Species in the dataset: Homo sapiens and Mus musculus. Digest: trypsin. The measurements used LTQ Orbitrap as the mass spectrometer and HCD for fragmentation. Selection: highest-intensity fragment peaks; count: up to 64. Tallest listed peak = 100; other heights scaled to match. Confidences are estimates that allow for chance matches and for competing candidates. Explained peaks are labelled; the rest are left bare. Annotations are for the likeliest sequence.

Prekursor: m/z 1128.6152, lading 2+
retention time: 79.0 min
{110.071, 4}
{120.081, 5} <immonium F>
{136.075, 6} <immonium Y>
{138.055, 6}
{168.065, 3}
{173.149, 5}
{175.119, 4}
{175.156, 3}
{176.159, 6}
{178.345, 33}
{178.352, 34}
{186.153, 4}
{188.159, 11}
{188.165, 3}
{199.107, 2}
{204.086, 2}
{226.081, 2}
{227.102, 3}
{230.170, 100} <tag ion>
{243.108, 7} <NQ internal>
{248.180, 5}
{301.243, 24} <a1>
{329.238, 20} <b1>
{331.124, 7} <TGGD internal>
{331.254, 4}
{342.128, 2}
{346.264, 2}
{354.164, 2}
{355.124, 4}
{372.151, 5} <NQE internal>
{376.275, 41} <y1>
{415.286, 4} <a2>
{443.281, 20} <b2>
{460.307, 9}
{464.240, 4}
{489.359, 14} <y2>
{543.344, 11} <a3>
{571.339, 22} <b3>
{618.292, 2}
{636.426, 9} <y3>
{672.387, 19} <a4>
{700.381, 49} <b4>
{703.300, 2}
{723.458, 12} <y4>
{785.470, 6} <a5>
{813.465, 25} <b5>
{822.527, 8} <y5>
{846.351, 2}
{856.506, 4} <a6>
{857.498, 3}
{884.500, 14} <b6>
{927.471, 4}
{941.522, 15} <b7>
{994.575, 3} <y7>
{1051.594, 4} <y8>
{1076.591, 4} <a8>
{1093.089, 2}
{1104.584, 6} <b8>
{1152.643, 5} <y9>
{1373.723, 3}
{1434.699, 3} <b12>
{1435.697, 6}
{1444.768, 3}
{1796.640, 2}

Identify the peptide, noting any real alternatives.
(+229.16)-VNQELAGYTGGDVSFIK(+229.16)
Est. probability: 99%

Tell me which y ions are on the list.
y1, y2, y3, y4, y5, y7, y8 and y9.

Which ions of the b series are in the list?
b1, b2, b3, b4, b5, b6, b7, b8 and b12.